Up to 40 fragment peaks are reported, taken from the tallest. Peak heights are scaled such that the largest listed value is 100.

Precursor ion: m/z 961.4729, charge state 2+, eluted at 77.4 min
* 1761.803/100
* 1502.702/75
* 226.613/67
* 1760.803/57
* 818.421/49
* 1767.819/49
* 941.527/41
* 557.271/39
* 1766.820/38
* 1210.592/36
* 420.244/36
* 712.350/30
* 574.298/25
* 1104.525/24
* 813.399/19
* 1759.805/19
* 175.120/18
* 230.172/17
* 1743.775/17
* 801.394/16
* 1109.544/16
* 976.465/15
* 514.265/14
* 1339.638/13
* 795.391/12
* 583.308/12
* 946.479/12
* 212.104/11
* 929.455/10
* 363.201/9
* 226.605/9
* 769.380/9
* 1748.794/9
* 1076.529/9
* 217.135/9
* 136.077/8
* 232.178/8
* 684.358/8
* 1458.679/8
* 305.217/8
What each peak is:
- 136.08: immonium Y
- 175.12: y(1)+
- 212.10: internal PN
- 305.22: tag ion
- 363.20: y(3)+
- 420.24: b(1)+
- 557.27: y(5)-NH3+
- 574.30: y(5)+
- 583.31: b(2)+
- 684.36: a(3)+
- 712.35: b(3)+
- 795.39: b(4)-H2O+
- 801.39: y(7)-NH3+
- 813.40: b(4)+
- 818.42: y(7)+
- 929.46: y(8)-NH3+
- 946.48: y(8)+
- 976.47: b(5)+
- 1076.53: a(6)+
- 1104.53: b(6)+
- 1109.54: y(9)+
- 1210.59: y(10)+
- 1339.64: y(11)+
- 1502.70: y(12)+
Leading candidate: (tmtpro)-DYETYQPFPNSTR
Estimated probability: 99%
Mods: a TMTpro tag on the N-terminus; Chemical formula: C80[13C]7H125N19[15N]2O28; Bond coverage: 9 of 12; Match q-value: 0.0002; From protein: Catenin delta-2 (Ctnnd2, O35927); Species: Mus musculus

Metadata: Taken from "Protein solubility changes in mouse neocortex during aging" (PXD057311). Sample organism: Mus musculus. Experimental condition: run type: fraction series; material: neocortex; fraction: basic pH fraction 54. Digestion was done with trypsin. How were the spectra acquired? On Orbitrap Exploris 480, using HCD.